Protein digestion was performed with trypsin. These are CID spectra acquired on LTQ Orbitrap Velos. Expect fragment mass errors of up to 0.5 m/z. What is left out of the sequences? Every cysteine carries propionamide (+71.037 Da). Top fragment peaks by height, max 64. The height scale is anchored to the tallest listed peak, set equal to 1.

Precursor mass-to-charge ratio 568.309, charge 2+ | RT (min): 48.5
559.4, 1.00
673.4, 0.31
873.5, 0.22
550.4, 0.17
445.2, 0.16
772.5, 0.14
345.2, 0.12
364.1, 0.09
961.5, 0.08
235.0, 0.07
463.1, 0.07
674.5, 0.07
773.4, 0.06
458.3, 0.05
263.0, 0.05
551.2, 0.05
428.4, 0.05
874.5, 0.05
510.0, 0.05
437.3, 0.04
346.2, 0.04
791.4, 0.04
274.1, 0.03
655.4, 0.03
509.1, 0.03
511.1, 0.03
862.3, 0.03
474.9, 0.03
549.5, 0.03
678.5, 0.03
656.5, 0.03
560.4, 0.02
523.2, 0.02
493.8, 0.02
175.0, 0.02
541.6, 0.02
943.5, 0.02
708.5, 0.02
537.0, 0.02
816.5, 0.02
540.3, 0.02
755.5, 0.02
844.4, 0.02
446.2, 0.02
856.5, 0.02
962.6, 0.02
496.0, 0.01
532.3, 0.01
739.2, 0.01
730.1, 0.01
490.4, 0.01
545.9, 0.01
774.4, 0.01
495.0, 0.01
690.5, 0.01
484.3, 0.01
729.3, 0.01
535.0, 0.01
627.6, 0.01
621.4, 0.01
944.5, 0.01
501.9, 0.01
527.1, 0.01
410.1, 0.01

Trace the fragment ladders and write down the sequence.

Precursor at m/z 568.309 and 2+, hence neutral mass 1134.603 Da.

Reading the y ions from the C-terminus, with water plus a proton (19.018) as the start:
y1 175.0: +156.0 = R
y2 274.1: +99.1 = V
y3 345.2: +71.1 = A
y4 458.3: +113.1 = L/I
y6 673.4: +215.1 = tentatively K/Q + S, or N + T, order unknown
y7 772.5: +99.1 = V
y8 873.5: +101.0 = T
From the end of the y ladder to the whole peptide (MH+): 262.1 = tentatively D + F, or D + M(+15.99), or M + M, or V + Y, order unknown

b-ion series, N-terminus onward, starting at 1.007 (a proton):
b2 263.0: +262.0 = tentatively D + F, or D + M(+15.99), or M + M, or V + Y, order unknown
b3 364.1: +101.1 = T
b4 463.1: +99.0 = V
b? 791.4: +328.3 = a gap (residues unknown)
b? 862.3: +70.9 = A
b? 961.5: +99.2 = V
Last b ion to MH+ minus water: 156.1 = R

Partial sequence: [gap 262.0]TV[gap 215.1]LAVR. Any L could be I.

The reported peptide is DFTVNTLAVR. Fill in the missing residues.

262.0: DF, 262.095 by calculation
215.1: NT, 215.091 by calculation
Peptide mass: 1134.603 Da (calculated).

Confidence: high, 99%
Interpreted peaks: {"y_6": 673.4, "y_8": 873.5, "b_4-H2O": 445.2, "y_7": 772.5, "y_3": 345.2, "b_3": 364.1, "b_9": 961.5, "a_2": 235.0, "b_4": 463.1, "y_6+i": 674.5, "y_4": 458.3, "b_2": 263.0, "y_8+i": 874.5, "y_8(2+)": 437.3, "b_7": 791.4, "y_2": 274.1, "y_6-H2O": 655.4, "b_8": 862.3, "y_1": 175.0, "b_9-H2O": 943.5, "b_4-H2O+i": 446.2, "b_9+i": 962.6}